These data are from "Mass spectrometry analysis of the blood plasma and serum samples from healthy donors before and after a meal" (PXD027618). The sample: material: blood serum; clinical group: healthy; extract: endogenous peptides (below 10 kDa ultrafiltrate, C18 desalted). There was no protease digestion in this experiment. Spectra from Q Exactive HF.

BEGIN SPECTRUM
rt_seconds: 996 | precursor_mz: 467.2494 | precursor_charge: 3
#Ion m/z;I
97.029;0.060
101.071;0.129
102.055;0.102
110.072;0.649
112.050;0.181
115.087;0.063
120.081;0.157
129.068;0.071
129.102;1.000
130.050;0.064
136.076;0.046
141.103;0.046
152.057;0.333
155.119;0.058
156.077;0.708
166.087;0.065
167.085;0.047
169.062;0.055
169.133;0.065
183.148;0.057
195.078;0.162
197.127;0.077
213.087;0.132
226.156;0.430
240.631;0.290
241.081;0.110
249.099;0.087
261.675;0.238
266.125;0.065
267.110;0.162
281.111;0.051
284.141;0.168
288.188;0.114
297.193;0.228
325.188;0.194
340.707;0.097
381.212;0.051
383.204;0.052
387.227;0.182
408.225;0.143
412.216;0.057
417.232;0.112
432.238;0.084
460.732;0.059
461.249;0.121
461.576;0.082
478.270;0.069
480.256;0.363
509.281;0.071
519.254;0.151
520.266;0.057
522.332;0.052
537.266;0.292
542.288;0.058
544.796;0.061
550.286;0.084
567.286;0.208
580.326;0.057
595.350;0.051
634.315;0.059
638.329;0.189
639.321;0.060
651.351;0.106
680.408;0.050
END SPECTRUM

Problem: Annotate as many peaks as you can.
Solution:
y1+: 156.077
y2+: 284.141
y3+: 383.204
y4+: 480.256
y4++: 240.631
y5+: 567.286
y6+: 638.329
y8++: 432.238
y11++: 580.326
y11+++: 387.227
b2+: 241.081
b5+: 537.266
b6+: 634.315
b8++: 417.232
b10++: 509.281
y2-H2O+: 266.125
y2-NH3+: 267.110
b5-H2O+: 519.254
b8-H2O++: 408.225
b11-NH3++: 550.286
a2+: 213.087
precursor-H2O+++: 461.249
precursor-NH3+++: 461.576
internal PV-CO: 169.133
internal PV: 197.127
internal PK: 226.156
internal PKA: 297.193
internal PVQ: 325.188
internal SPVQ: 412.216
internal PKAPK: 522.332
immonium Q: 101.071
immonium E: 102.055
immonium H: 110.072
b5-H2O+ M+1: 520.266

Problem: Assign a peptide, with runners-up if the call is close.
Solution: [Gln->pyro-Glu]-QEPKAPKASPVQH
Reliability: 99%